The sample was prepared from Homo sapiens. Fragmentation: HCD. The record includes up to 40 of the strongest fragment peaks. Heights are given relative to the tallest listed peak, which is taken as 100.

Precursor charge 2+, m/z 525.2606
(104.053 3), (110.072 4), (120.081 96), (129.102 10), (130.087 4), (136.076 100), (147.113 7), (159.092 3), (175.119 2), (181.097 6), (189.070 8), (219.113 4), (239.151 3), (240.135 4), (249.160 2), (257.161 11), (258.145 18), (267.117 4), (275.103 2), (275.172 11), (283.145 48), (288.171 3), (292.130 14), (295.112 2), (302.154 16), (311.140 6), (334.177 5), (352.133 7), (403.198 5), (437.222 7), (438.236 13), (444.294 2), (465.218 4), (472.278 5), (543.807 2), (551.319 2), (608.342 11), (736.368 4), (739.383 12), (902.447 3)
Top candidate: FYMGLYQK
Match confidence: 99%
Other candidates: nothing close
Modifications: none
Calculated mass: 1048.5052 Da
Precursor mass error: +1.4 ppm
Share of listed intensity explained: 87%
Bond coverage: 7 of 7
Protein match: NAD-dependent malic enzyme, mitochondrial (ME2, P23368)
Residues: 217-224
Taxon: Homo sapiens
Residues whose order the peaks leave open: none
Peak annotations: y1 = 147.113, y2 = 275.172, y3 = 438.236, y4 = 551.319, y5 = 608.342, y6 = 739.383, y7 = 902.447, b2 = 311.140, y1-H2O = 129.102, y1-NH3 = 130.087, y2-H2O = 257.161, y2-NH3 = 258.145, a2 = 283.145, internal-MG = 189.070, internal-YM-CO = 267.117, internal-YQ = 292.130, internal-YM = 295.112, internal-MGL = 302.154, internal-GLY = 334.177, internal-YMG = 352.133, internal-YMGL = 465.218, M immonium = 104.053, F immonium = 120.081, Y immonium = 136.076